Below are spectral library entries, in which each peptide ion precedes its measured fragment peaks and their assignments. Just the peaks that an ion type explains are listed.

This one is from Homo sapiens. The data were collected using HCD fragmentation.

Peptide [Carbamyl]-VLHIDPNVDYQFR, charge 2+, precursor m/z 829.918
1038.500 | 1.000 (y8+)
393.224 | 0.281 (b3+)
613.309 | 0.280 (y4+)
1153.527 | 0.266 (y9+)
251.150 | 0.243 (internal LH)
223.155 | 0.210 (internal LH-CO)
1266.612 | 0.159 (y10+)
366.177 | 0.132 (internal HID)
365.230 | 0.083 (a3+)
175.119 | 0.066 (y1+)
479.262 | 0.063 (internal LHID)
143.082 | 0.056 (b1+)
702.338 | 0.052 (y11++)
1403.670 | 0.049 (y11+)
621.334 | 0.045 (b5+)
1021.474 | 0.043 (y8-NH3+)
506.309 | 0.039 (b4+)
364.234 | 0.038 (internal LHI)
728.337 | 0.036 (y5+)
426.198 | 0.031 (internal DPNV)
941.446 | 0.030 (y7+)
305.160 | 0.029 (y2-NH3+)
1136.501 | 0.027 (y9-NH3+)
212.103 | 0.024 (internal PN)
322.188 | 0.023 (y2+)
827.410 | 0.021 (y6+)
256.165 | 0.020 (b2+)
136.076 | 0.019 (imm Y)
311.171 | 0.018 (internal PNV)
478.315 | 0.016 (a4+)
450.245 | 0.015 (y3+)
158.092 | 0.013 (y1-NH3+)
433.221 | 0.012 (y3-NH3+)
292.130 | 0.011 (internal YQ)
407.158 | 0.010 (internal DYQ)
Confidence: confident